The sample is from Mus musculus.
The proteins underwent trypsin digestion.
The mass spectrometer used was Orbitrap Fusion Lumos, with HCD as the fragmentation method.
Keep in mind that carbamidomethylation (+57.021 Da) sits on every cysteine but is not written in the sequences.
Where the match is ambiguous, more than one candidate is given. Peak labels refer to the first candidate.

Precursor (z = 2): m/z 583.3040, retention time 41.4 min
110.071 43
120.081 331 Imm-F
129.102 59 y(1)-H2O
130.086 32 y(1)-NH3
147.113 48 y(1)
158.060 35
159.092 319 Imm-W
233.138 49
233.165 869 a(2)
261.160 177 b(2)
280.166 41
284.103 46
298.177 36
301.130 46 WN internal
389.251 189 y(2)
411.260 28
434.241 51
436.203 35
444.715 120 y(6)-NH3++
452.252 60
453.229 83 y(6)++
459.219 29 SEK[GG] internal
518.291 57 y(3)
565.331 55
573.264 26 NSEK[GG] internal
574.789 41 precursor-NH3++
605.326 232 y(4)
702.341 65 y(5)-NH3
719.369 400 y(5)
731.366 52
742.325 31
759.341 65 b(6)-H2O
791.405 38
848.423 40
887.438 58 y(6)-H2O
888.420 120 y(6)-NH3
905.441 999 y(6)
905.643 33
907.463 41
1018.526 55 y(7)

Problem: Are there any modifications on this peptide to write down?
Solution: Yes. What should be reported: a diglycine remnant of ubiquitin on K7.

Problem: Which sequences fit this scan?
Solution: FIWNSEK[GG]K (prob. 99%)

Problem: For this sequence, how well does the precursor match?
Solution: Compared with the calculated m/z (583.3037), the error amounts to +0.6 ppm.

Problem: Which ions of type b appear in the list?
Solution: b2.

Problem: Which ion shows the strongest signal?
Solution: At m/z 905.441 the ion is y(6), which denotes the last 6 residues (WNSEKK), charge 1+.